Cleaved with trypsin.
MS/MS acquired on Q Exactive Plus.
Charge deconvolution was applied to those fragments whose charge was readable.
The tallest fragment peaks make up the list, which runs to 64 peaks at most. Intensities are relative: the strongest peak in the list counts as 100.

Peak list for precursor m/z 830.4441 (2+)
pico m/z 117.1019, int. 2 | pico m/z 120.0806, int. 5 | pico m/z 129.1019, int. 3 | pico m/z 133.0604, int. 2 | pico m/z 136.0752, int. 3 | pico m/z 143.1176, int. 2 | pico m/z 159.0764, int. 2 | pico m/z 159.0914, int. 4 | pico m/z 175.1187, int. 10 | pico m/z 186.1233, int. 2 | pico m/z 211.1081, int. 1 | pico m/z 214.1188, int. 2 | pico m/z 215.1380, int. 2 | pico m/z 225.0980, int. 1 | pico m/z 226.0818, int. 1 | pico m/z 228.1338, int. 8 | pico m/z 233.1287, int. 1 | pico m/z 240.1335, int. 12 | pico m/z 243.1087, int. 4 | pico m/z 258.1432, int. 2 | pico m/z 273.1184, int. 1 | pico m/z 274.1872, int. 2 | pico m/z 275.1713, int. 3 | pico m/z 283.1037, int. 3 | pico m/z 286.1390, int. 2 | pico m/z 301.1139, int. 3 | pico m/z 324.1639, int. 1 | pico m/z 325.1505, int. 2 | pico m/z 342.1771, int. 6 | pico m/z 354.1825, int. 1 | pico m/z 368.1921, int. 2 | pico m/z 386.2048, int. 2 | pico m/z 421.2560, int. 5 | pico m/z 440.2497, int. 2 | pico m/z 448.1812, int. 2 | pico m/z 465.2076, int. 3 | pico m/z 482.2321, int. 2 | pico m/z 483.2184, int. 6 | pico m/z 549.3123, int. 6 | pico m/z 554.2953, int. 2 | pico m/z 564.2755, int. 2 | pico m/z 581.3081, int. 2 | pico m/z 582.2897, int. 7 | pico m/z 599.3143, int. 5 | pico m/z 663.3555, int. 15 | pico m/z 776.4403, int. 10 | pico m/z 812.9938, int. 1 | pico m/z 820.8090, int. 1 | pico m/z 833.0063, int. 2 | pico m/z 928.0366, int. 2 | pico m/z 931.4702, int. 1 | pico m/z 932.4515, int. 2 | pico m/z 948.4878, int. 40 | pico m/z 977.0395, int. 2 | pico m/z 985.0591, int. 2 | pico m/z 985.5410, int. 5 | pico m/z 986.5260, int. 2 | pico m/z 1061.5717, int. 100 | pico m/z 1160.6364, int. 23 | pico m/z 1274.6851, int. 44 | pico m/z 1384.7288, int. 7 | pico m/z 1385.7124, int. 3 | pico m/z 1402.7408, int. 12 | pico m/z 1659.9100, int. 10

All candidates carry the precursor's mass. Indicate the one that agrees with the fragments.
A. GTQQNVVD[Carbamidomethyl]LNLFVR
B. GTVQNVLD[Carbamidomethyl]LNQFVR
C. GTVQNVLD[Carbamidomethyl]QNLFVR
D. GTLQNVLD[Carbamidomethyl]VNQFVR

The peptide is GTVQNVLD[Carbamidomethyl]LNQFVR (B). Ion types: b and y; matched: 4 for A, 15 for B, 13 for C and 6 for D.

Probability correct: 90%
Fragment assignments:
120.08 imm. F
159.08 b2
175.12 y1
186.12 internal NV-CO
214.12 internal NV
228.13 internal VQ
240.13 b3-H2O
243.11 internal QN
258.14 b3
274.19 y2
286.14 internal LD[Carbamidomethyl]
342.18 internal VQN
368.19 b4-H2O
386.20 b4
421.26 y3
482.23 b5-H2O
483.22 b5-NH3
549.31 y4
581.31 b6-H2O
582.29 b6-NH3
599.31 b6
663.36 y5
776.44 y6
931.47 y7-NH3
948.49 y7
1061.57 y8
1160.64 y9
1274.69 y10
1384.73 y11-H2O
1385.71 y11-NH3
1402.74 y11